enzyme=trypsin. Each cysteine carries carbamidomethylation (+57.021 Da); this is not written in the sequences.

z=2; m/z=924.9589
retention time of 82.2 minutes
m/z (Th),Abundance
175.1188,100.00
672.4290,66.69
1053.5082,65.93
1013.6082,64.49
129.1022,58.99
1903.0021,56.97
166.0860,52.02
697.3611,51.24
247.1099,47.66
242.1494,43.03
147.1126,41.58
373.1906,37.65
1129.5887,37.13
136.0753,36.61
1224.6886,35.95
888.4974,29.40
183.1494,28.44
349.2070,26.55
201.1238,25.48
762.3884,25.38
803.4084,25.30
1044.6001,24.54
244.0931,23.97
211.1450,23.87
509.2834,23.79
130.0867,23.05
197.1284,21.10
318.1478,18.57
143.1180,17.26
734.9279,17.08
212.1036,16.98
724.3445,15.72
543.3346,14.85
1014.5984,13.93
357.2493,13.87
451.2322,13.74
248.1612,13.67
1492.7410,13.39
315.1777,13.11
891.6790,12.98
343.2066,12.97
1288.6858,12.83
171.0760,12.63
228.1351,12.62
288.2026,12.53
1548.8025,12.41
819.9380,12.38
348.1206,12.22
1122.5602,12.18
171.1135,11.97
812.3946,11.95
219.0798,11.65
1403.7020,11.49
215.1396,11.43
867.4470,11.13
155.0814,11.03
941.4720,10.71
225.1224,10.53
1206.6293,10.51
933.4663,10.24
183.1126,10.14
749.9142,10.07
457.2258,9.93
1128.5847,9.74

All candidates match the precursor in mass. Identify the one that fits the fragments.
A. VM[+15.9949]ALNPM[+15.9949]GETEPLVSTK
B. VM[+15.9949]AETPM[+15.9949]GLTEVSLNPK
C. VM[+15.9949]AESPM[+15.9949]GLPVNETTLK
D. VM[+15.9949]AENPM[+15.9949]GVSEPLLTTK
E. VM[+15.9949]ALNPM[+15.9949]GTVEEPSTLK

Choose D, VM[+15.9949]AENPM[+15.9949]GVSEPLLTTK. Number of matched b and y ions: 4 for A, 3 for B, 4 for C, 9 for D and 4 for E.

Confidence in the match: near certain
Peak annotations: y1-H2O (129.10), y1-NH3 (130.09), y1 (147.11), b2-CH4SO (183.11), b2 (247.11), y2 (248.16), b3 (318.15), y3 (349.21), y6 (672.43), y8 (888.50), y10 (1044.60), y12-CH4SO (1224.69), y12 (1288.69)